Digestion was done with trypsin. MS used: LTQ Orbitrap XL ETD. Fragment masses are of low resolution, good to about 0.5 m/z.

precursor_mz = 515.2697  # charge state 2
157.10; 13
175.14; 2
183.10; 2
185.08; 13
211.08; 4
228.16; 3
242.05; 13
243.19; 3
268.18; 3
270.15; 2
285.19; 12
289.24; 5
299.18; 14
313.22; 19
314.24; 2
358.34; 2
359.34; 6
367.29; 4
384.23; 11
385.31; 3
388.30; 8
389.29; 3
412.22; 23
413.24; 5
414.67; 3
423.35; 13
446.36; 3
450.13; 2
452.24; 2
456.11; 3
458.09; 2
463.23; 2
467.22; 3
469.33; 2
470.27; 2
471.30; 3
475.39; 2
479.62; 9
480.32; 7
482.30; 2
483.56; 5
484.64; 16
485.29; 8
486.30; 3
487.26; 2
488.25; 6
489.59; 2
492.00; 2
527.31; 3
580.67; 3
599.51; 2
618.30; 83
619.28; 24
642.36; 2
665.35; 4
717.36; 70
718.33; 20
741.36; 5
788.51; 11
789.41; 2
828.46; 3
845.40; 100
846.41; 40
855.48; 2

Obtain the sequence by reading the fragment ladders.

With a charge of 2+, the precursor at m/z 515.2697 amounts to 1028.525 Da as a neutral molecule.

Take water plus a proton (19.018) as the start and read the y series from the C-terminus:
y1 175.14: +156.12 = R
y2 289.24: +114.10 = N
y3 388.30: +99.06 = V
y5 618.30: +230.00 = perhaps D + D, or E + T, or M + V (order unknown)
y6 717.36: +99.06 = V
y7 788.51: +71.15 = A
y8 845.40: +56.89 = G
Beyond the last y ion, up to the whole peptide (MH+): 184.13 = perhaps A + L/I, or P + S (order unknown)

b ions: N-terminus first, starting mass one proton (1.007):
b2 185.08: +184.07 = perhaps A + L/I, or P + S (order unknown)
b3 242.05: +56.97 = G
b4 313.22: +71.17 = A
b5 412.22: +99.00 = V
b6 527.31: +115.09 = D
b7 642.36: +115.05 = D
b8 741.36: +99.00 = V
b9 855.48: +114.12 = N
What remains between the final b ion and the whole peptide (MH+, less water)? 156.04 = R

Reading, N- to C-terminus: {184.07}GAVDDVNR (unresolved stretches are given as masses).

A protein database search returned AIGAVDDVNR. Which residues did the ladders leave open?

Gap 184.07 -> AI (184.121)
Calculated mass 1028.525 Da; observed 1028.525 Da.

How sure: high, 99%
Peak identities: 157.10 = a2 or y1-H2O, 175.14 = y1, 185.08 = b2, 242.05 = b3, 285.19 = a4, 289.24 = y2, 313.22 = b4, 384.23 = a5, 388.30 = y3, 389.29 = y3 13C, 412.22 = b5, 413.24 = b5 13C, 423.35 = y8++, 479.62 = y9++, 485.29 = y4-H2O, 527.31 = b6, 618.30 = y5, 619.28 = y5 13C, 642.36 = b7, 717.36 = y6, 718.33 = y6 13C, 741.36 = b8, 788.51 = y7, 789.41 = y7 13C, 828.46 = y8-NH3, 845.40 = y8, 846.41 = y8 13C, 855.48 = b9